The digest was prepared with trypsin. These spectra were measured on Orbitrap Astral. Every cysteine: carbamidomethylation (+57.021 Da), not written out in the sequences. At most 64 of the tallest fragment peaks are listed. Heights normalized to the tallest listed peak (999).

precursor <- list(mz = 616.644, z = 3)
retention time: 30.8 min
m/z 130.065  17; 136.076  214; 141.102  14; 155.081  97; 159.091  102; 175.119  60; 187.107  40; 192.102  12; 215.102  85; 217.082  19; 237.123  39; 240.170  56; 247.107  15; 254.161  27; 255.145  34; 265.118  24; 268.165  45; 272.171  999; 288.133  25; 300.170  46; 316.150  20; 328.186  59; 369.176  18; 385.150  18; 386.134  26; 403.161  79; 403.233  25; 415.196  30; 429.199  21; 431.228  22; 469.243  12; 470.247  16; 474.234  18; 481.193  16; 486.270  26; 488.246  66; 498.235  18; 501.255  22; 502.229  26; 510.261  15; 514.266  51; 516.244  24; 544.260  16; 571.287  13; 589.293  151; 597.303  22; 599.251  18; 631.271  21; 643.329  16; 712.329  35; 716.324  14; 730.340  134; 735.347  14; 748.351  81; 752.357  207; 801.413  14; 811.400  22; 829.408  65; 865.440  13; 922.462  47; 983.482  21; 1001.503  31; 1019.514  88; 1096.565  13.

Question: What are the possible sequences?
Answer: VDIWTDVPGIYTTDPR
Chance of being right: 99%

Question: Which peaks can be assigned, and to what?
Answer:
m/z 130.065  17 [unassigned]; 136.076  214 [imm Y]; 141.102  14 [unassigned]; 155.081  97 [int(PG)]; 159.091  102 [imm W]; 175.119  60 [y1]; 187.107  40 [a2]; 192.102  12 [unassigned]; 215.102  85 [b2]; 217.082  19 [int(TD)]; 237.123  39 [int(YT-CO)]; 240.170  56 [unassigned]; 247.107  15 [int(YT-H2O)]; 254.161  27 [y2-H2O]; 255.145  34 [y2-NH3]; 265.118  24 [int(YT)]; 268.165  45 [int(PGI)]; 272.171  999 [y2]; 288.133  25 [int(WT)]; 300.170  46 [int(IW)]; 316.150  20 [int(TDV)]; 328.186  59 [b3]; 369.176  18 [int(DVPG)]; 385.150  18 [int(WTD-H2O)]; 386.134  26 [unassigned]; 403.161  79 [int(WTD)]; 403.233  25 [unassigned]; 415.196  30 [int(DIW)]; 429.199  21 [unassigned]; 431.228  22 [int(PGIY)]; 469.243  12 [unassigned]; 470.247  16 [unassigned]; 474.234  18 [unassigned]; 481.193  16 [int(YTTD)]; 486.270  26 [a4]; 488.246  66 [y4]; 498.235  18 [unassigned]; 501.255  22 [y9-H2O^2+]; 502.229  26 [int(WTDV)]; 510.261  15 [y9^2+]; 514.266  51 [b4]; 516.244  24 [int(DIWT)]; 544.260  16 [unassigned]; 571.287  13 [y5-H2O]; 589.293  151 [y5]; 597.303  22 [b5-H2O]; 599.251  18 [unassigned]; 631.271  21 [unassigned]; 643.329  16 [unassigned]; 712.329  35 [b6-H2O]; 716.324  14 [unassigned]; 730.340  134 [b6]; 735.347  14 [unassigned]; 748.351  81 [unassigned]; 752.357  207 [y6]; 801.413  14 [a7]; 811.400  22 [b7-H2O]; 829.408  65 [b7]; 865.440  13 [y7]; 922.462  47 [y8]; 983.482  21 [b9]; 1001.503  31 [y9-H2O]; 1019.514  88 [y9]; 1096.565  13 [b10].

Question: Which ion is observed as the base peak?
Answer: m/z 272.171 represents y2, namely the last 2 residues (PR), charge 1+.

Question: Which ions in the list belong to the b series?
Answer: b2, b3, b4, b6, b7, b9 and b10.

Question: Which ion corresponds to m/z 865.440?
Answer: You are looking at y7 at m/z 865.440, which corresponds to the last 7 residues (IYTTDPR), charge 1+.

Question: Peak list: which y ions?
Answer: y1, y2, y4, y5, y6, y7, y8 and y9.